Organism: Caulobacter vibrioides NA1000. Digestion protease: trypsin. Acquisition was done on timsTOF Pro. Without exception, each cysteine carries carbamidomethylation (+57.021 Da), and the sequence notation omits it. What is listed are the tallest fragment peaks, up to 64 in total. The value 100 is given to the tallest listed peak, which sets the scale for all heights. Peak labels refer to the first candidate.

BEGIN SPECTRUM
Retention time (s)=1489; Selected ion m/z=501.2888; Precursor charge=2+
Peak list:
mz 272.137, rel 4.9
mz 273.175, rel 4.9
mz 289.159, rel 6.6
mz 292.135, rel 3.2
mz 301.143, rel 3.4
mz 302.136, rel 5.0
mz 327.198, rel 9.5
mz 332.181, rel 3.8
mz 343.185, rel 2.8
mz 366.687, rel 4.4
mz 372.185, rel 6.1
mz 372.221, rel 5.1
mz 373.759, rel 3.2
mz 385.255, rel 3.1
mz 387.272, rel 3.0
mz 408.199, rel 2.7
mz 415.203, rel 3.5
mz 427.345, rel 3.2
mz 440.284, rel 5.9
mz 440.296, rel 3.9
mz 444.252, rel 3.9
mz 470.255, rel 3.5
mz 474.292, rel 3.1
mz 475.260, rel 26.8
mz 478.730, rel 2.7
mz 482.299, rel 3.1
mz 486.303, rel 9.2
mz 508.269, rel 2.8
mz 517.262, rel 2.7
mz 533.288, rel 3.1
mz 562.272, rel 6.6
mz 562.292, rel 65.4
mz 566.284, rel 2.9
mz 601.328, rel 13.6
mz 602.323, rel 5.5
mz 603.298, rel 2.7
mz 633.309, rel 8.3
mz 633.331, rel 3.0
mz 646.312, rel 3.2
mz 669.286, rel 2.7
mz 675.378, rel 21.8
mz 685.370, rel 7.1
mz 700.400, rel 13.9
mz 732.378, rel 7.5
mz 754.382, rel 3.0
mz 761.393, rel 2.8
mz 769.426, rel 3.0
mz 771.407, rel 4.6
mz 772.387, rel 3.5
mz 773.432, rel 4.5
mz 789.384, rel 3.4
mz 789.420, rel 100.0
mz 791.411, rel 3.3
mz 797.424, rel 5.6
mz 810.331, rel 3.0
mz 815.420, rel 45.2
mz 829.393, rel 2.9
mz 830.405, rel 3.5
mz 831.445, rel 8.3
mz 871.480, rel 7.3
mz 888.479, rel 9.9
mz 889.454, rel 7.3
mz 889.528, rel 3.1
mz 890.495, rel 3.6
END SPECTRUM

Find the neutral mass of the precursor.
1000.563 Da, calculated as (m/z − 1.00728) × 2.

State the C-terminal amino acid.
Arginine, R.

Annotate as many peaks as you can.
[(289.16, "y3"), (475.26, "y5"), (562.29, "y6"), (675.38, "y7"), (789.42, "y8"), (888.48, "y9"), (327.20, "b3"), (440.28, "b4"), (272.14, "y3-NH3"), (771.41, "y8-H2O"), (772.39, "y8-NH3"), (871.48, "y9-NH3")]

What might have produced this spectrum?
IVNISSVGGR
Confidence in the match: secure

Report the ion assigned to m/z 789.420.
You are looking at y8 at m/z 789.420, which corresponds to the last 8 residues (NISSVGGR), charge 1+.